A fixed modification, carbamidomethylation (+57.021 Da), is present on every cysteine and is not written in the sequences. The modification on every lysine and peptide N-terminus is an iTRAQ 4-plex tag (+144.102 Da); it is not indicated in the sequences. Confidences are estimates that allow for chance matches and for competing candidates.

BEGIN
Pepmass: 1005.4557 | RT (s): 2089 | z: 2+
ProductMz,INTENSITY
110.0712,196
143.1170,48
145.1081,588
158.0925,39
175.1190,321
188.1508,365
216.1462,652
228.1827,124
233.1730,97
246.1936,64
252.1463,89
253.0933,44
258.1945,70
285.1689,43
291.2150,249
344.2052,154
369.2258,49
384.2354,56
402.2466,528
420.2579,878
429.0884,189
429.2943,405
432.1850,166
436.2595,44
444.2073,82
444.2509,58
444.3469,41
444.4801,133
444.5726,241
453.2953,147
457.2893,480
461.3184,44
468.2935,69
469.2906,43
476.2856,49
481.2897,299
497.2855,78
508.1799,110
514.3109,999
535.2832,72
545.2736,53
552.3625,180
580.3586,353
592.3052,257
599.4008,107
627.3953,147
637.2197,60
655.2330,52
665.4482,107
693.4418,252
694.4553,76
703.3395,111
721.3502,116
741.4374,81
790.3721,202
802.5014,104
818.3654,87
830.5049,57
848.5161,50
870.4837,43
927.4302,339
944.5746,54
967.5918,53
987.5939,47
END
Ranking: {"AQLGINEDHS(+79.97)EGDEK": "very high"}
Modified residues: phosphorylation on S10
Calculated mass: 2008.8983 Da
Mass error: -0.7 ppm
Backbone bonds with an ion: 12 of 14
Organism: Homo sapiens
Order taken from the database: D8-S10
Fragment assignments: 110.0712 (imm H) | 145.1081 (whole tag) | 188.1508 (a1) | 216.1462 (b1) | 253.0933 (internal-DH) | 291.2150 (y1) | 344.2052 (b2) | 402.2466 (y2-H2O) | 420.2579 (y2) | 429.2943 (a3) | 457.2893 (b3) | 497.2855 (b4-NH3) | 514.3109 (b4) | 535.2832 (y3) | 592.3052 (y4) | 599.4008 (a5) | 627.3953 (b5) | 703.3395 (y5-H2O) | 721.3502 (y5) | 741.4374 (b6) | 790.3721 (y6-H3PO4) | 870.4837 (b7) | 927.4302 (y7-H3PO4)

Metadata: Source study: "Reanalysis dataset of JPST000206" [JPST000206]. Material from Homo sapiens was analysed. Recorded for this sample: strain: HCT116; material: cells; extract: IMAC phosphopeptide enrichment; itraq mix: metastatic clone (116, 117) and non-metastatic parent clone (114, 115). Digestion was done with trypsin. Run on LTQ Orbitrap Velos.